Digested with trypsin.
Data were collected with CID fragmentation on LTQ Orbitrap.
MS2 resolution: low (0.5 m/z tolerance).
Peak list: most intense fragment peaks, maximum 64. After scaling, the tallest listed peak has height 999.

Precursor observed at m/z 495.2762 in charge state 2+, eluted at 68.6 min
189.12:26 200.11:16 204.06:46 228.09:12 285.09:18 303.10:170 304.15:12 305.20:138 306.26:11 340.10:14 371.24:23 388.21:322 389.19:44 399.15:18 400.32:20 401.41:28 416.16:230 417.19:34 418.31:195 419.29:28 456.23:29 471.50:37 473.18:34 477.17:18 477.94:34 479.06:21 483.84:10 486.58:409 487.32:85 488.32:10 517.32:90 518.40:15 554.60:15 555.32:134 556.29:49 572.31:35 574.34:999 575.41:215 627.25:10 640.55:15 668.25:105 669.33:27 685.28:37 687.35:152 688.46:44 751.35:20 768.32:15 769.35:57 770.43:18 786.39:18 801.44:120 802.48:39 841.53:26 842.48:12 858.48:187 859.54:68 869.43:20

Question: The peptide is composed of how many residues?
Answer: Residue count: 10.

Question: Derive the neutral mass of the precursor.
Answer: 988.538 Da. Working: subtract the proton mass 1.00728 from the m/z, then multiply by 2.

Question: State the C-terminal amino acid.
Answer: K = lysine.

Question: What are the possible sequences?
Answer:
1. MGNIGVLTGK | 0.99

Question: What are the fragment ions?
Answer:
- b2, 189.12
- y2, 204.06
- b3, 303.10
- y3, 305.20
- a4, 388.21
- b4, 416.16
- b4 13C, 417.19
- y4, 418.31
- y4 13C, 419.29
- b5-NH3, 456.23
- b5, 473.18
- precursor-H2O(2+), 486.58
- y5, 517.32
- y5 13C, 518.40
- b6-NH3, 555.32
- b6, 572.31
- y6, 574.34
- y6 13C, 575.41
- b7-NH3, 668.25
- b7, 685.28
- y7, 687.35
- y7 13C, 688.46
- b8-NH3, 769.35
- b8-NH3 13C, 770.43
- b8, 786.39
- y8, 801.44
- y8 13C, 802.48
- y9-NH3, 841.53
- y9-NH3 13C, 842.48
- y9, 858.48
- y9 13C, 859.54

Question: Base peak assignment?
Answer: The m/z 574.34 peak is y6, meaning the last 6 residues (GVLTGK), charge 1+.

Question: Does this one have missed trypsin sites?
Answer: No, none.

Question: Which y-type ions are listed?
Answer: y2, y3, y4, y5, y6, y7, y8 and y9.